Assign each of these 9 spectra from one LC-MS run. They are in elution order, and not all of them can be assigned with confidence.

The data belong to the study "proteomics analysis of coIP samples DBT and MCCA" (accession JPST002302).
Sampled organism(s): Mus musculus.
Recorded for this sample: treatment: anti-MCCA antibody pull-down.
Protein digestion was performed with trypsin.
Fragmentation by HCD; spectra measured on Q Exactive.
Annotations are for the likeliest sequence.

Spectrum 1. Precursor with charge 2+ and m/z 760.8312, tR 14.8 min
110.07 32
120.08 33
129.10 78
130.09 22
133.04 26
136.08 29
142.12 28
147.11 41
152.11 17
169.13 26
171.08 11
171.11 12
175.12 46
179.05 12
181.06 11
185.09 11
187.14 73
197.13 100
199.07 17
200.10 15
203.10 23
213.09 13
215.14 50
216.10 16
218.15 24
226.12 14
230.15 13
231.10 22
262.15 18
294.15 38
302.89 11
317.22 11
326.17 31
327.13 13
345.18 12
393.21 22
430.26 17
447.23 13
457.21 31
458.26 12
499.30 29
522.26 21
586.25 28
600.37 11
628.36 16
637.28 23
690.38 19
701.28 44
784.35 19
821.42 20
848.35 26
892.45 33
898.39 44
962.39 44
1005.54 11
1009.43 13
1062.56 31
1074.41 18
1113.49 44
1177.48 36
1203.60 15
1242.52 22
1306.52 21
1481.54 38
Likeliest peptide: unknown

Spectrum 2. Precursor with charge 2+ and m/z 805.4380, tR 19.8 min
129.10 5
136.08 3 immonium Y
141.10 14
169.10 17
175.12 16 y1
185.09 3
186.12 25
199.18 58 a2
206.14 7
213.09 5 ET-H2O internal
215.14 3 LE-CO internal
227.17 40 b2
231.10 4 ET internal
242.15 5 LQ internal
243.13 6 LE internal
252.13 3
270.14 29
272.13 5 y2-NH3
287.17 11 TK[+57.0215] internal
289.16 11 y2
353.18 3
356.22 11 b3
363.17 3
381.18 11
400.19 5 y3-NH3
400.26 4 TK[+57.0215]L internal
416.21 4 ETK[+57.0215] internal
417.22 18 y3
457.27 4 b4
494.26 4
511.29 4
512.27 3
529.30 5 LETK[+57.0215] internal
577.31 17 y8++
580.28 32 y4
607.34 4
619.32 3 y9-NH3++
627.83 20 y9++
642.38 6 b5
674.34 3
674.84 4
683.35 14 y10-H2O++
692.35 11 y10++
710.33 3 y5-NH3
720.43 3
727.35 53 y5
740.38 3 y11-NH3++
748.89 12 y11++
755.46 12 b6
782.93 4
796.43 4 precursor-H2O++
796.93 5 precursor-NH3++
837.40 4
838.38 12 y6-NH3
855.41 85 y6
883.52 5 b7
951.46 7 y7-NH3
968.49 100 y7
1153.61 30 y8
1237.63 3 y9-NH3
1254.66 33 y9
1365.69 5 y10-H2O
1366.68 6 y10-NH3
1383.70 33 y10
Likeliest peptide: LLETK[+57.0215]LQFYQNR, probability 90%
Share of listed intensity explained: 83%

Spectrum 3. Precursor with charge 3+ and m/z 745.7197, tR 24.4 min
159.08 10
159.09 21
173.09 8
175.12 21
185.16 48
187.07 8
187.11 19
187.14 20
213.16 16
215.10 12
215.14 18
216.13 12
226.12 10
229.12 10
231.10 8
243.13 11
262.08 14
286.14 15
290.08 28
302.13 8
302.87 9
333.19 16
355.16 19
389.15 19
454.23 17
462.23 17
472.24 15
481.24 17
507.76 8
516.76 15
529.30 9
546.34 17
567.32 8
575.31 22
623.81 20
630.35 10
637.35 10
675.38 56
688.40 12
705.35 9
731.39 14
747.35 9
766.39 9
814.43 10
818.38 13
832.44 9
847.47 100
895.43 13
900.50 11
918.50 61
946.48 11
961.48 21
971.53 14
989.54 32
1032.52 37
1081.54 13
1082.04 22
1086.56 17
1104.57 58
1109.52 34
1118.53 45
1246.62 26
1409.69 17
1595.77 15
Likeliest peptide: unidentified

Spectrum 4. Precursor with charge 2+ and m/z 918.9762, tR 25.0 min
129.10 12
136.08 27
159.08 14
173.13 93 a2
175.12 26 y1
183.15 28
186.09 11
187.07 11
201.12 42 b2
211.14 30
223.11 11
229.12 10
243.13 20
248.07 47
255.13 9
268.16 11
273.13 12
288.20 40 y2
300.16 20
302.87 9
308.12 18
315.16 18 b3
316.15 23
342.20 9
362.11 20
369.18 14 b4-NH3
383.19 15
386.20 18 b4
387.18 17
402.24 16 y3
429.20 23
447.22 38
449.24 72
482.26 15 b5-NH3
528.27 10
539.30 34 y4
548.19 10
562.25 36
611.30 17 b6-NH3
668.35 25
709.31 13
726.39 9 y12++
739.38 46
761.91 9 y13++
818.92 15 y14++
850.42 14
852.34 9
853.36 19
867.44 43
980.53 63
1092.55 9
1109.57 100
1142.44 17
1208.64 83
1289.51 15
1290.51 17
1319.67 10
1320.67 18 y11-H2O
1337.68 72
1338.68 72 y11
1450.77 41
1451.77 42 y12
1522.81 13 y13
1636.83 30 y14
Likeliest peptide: TVNALETELQAQHNLR, probability 75%

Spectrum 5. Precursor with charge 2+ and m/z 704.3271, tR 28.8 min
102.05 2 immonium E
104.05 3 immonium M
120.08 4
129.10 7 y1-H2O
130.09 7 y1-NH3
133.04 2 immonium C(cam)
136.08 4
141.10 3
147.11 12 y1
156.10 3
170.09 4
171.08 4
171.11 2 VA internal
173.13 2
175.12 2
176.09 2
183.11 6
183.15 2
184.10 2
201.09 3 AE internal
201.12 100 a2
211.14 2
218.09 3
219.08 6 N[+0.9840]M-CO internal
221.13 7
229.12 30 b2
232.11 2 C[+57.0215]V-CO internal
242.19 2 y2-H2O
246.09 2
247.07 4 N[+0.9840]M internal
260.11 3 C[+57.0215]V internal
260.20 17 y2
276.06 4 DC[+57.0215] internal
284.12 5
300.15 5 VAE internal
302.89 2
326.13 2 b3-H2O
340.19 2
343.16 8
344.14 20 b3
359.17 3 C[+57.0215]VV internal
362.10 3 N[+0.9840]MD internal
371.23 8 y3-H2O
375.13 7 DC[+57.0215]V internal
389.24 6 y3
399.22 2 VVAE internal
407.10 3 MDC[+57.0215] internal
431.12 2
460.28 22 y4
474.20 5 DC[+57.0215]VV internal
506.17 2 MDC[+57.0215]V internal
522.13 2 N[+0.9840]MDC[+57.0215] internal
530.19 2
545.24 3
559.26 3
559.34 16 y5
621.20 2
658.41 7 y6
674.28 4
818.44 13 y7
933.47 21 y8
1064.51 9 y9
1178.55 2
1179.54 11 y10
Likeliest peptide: DLN[+0.9840]MDC[+57.0215]VVAEIK, probability 95%; DLNMDC[+57.0215]VVAEIK picked at isotope +1, probability 5%
The 1 Da shift has two readings: isotope or deamidation.
Share of listed intensity explained: 81%

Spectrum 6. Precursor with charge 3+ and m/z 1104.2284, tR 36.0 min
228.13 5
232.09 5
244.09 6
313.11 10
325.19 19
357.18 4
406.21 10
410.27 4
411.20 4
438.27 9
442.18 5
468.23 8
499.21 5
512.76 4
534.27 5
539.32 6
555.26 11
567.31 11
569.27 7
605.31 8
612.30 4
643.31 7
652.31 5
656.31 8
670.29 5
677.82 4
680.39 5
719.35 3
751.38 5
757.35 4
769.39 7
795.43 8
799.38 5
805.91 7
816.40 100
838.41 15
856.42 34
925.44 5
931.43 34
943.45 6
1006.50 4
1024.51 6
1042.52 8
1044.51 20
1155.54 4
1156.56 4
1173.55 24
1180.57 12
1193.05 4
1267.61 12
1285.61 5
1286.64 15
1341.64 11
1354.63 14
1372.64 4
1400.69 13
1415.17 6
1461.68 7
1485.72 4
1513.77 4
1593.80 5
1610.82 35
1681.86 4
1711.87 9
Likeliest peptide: unassigned

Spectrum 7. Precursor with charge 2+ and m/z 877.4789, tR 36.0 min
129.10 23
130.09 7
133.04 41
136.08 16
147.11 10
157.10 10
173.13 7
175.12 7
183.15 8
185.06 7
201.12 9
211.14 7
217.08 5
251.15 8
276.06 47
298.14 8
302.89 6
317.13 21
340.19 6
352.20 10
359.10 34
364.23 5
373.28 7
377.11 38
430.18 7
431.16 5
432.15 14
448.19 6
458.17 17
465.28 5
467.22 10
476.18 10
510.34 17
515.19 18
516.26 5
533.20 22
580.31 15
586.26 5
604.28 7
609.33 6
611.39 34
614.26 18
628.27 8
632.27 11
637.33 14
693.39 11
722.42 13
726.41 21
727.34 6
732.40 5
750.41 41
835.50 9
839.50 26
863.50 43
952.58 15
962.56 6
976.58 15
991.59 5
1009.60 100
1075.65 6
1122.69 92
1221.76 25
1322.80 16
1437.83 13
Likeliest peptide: no reliable match

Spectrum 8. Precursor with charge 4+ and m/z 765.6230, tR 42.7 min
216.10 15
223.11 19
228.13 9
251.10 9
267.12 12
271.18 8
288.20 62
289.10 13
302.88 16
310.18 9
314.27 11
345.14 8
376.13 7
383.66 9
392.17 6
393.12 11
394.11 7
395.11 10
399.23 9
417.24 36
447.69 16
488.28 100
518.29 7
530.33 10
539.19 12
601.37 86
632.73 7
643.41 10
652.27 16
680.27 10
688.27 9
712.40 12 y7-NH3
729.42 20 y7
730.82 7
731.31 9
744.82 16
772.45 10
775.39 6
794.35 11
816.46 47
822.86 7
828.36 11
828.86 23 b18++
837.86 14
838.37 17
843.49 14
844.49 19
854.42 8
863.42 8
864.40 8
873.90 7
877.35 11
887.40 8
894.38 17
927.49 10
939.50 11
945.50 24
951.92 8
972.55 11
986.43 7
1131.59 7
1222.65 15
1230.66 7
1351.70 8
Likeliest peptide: SP[+15.9949]GGASGGSTRVSAMYSSSSC[+57.0215]KLPSLSPVAR picked at isotope +2, probability 20%; SPGGASGGSTRVSAM[+15.9949]YSSSSC[+57.0215]KLPSLSPVAR picked at isotope +2, probability 10%
The peaks do not settle the modification site.

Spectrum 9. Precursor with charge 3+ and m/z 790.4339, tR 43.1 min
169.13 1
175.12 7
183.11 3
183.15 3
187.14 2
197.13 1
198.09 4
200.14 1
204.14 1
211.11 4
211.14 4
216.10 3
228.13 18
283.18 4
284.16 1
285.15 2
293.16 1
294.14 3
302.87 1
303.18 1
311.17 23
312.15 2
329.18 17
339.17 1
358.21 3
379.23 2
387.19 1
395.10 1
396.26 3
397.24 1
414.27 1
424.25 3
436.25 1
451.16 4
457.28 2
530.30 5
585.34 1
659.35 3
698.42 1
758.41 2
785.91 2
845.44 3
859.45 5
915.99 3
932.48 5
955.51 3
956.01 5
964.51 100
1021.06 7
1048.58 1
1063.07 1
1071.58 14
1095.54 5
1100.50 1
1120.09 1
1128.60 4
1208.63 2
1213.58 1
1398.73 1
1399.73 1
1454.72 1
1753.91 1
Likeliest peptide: unassigned